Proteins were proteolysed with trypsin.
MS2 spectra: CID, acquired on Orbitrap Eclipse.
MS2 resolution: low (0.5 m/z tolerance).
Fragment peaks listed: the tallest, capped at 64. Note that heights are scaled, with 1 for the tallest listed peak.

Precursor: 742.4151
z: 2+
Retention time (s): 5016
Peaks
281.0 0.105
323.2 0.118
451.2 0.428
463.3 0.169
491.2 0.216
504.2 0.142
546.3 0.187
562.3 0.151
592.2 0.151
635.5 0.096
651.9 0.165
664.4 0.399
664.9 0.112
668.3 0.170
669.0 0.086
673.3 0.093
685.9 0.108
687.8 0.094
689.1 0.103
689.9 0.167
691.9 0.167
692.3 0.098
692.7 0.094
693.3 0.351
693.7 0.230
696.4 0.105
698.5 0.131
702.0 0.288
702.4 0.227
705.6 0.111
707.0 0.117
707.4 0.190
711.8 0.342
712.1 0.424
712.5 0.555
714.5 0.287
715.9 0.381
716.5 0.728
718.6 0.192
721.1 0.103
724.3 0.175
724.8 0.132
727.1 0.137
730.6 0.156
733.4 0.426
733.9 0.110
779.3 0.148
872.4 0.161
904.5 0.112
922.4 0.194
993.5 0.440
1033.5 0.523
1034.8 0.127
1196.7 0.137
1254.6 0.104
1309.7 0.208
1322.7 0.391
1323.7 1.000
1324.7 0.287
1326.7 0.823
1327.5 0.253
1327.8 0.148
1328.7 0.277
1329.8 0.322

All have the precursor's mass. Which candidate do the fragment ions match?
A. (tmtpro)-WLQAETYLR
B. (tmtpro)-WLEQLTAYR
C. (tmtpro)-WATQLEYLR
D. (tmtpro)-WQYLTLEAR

C ((tmtpro)-WATQLEYLR). Matched b and y ions per candidate: 6 for A, 4 for B, 10 for C and 4 for D.

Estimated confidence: confident
Peak annotations: y3 +YLR at 451.2 | y5 +LE at 693.3 | y7 +TQ at 922.4 | y8 +A at 993.5 | b1 +(tmtpro)-W at 491.2 | b2 +A at 562.3 | b5 +TQL at 904.5 | b6 +E at 1033.5 | b7 +Y at 1196.7 | b8 +L at 1309.7 | a1 at 463.3 | p-H2O²⁺ at 733.4